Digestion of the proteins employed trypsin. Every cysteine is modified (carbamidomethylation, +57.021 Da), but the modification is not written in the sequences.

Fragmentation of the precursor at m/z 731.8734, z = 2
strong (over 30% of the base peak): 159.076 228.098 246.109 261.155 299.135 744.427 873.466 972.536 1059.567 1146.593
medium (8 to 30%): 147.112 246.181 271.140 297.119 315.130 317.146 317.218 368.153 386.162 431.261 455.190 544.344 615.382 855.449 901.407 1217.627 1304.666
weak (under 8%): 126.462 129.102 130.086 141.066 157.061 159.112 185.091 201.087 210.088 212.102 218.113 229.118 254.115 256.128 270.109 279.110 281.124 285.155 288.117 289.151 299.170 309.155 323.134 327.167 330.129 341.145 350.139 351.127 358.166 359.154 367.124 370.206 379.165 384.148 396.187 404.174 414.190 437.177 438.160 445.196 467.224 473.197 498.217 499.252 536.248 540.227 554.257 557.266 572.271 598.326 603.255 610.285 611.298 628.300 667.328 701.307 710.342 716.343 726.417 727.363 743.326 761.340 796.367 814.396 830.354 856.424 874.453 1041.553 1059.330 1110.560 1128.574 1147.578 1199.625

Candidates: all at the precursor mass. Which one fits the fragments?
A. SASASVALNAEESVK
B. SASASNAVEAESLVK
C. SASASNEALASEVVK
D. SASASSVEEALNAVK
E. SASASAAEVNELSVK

D: SASASSVEEALNAVK.

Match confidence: near certain, 99%
Peak annotations: 147.112 [y1], 246.181 [y2], 317.218 [y3], 431.261 [y4], 544.344 [y5], 615.382 [y6], 744.427 [y7], 873.466 [y8], 972.536 [y9], 1059.567 [y10], 1146.593 [y11], 1217.627 [y12], 1304.666 [y13], 159.076 [b2], 246.109 [b3], 317.146 [b4], 404.174 [b5], 129.102 [y1-H2O], 130.086 [y1-NH3], 726.417 [y7-H2O], 855.449 [y8-H2O], 1041.553 [y10-H2O], 1199.625 [y12-H2O], 141.066 [b2-H2O], 228.098 [b3-H2O], 299.135 [b4-H2O], 386.162 [b5-H2O], 473.197 [b6-H2O], 572.271 [b7-H2O], 701.307 [b8-H2O], 830.354 [b9-H2O], 218.113 [a3], 289.151 [a4], 201.087 [EA internal], 229.118 [VE internal], 285.155 [NAV internal], 299.170 [ALN internal], 330.129 [EEA internal], 370.206 [ALNA internal]